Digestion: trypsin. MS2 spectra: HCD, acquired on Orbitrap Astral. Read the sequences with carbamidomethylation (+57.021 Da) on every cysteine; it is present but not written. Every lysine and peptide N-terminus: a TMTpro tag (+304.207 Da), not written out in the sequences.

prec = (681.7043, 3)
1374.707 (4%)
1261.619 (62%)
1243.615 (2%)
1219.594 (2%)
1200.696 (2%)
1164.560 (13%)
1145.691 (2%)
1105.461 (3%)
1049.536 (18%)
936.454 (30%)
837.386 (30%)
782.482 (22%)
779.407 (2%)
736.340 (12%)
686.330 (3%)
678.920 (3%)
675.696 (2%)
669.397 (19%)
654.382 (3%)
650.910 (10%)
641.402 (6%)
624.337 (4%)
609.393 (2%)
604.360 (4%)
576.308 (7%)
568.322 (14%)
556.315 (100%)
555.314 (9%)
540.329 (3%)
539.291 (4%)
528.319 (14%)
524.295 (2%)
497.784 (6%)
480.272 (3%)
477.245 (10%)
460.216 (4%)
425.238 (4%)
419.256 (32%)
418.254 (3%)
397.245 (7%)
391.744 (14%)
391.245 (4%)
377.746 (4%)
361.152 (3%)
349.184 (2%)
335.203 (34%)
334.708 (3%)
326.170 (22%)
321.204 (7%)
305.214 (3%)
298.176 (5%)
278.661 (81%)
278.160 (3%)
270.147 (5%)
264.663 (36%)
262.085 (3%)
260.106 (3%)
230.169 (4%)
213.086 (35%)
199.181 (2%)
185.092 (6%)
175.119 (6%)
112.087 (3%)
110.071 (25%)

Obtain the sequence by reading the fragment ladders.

The precursor, m/z 681.7043 with charge state 3+, has neutral mass 2042.091 Da.

The y series goes from the C-terminus, and its starting value is water plus a proton (19.018):
y1 175.119: +156.101 = R
y3 349.184: +174.065 = a gap consistent with S + S
y4 477.245: +128.061 = Q
y5 576.308: +99.063 = V
y6 736.340: +160.032 = C(+57.02)
y7 837.386: +101.046 = T
y8 936.454: +99.068 = V
y9 1049.536: +113.082 = L/I
y10 1164.560: +115.024 = D
y11 1261.619: +97.059 = P
y12 1374.707: +113.088 = L/I
From the final y ion to the whole peptide (MH+): 668.39 = a gap, not read here

b series, N-terminal end first, starting from the mass of a proton (1.007):
b1 419.256: +418.249 = N with the terminal +304.21
b2 556.315: +137.059 = H
b3 669.397: +113.082 = L/I
b4 782.482: +113.085 = L/I

From these steps alone: NHLLPDLVTCVQ[gap 174.065]R. Each L may be isoleucine.

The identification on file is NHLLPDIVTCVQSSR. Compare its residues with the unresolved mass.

- SS: calculated 174.064, observed 174.065
Calculated mass 2042.090 Da; observed 2042.091 Da.

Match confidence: firm
Explained peaks: 110.071 is imm. H, 112.087 is imm. R-NH3, 175.119 is y1, 185.092 is internal PD-CO, 213.086 is internal PD, 260.106 is internal CV, 262.085 is internal TC, 270.147 is b2-NH3 2+, 278.661 is b2 2+, 305.214 is cleaved tag, 326.170 is internal LPD, 335.203 is b3 2+, 349.184 is y3, 361.152 is internal VTC, 391.744 is b4 2+, 419.256 is b1, 425.238 is internal PDIV, 460.216 is y4-NH3, 477.245 is y4, 497.784 is b6 2+, 528.319 is a2, 539.291 is b2-NH3, 556.315 is b2, 576.308 is y5, 641.402 is a3, 654.382 is b9 2+, 669.397 is b3, 675.696 is parent-H2O 3+, 736.340 is y6, 782.482 is b4, 837.386 is y7, 936.454 is y8, 1049.536 is y9, 1164.560 is y10, 1243.615 is y11-H2O, 1261.619 is y11, 1374.707 is y12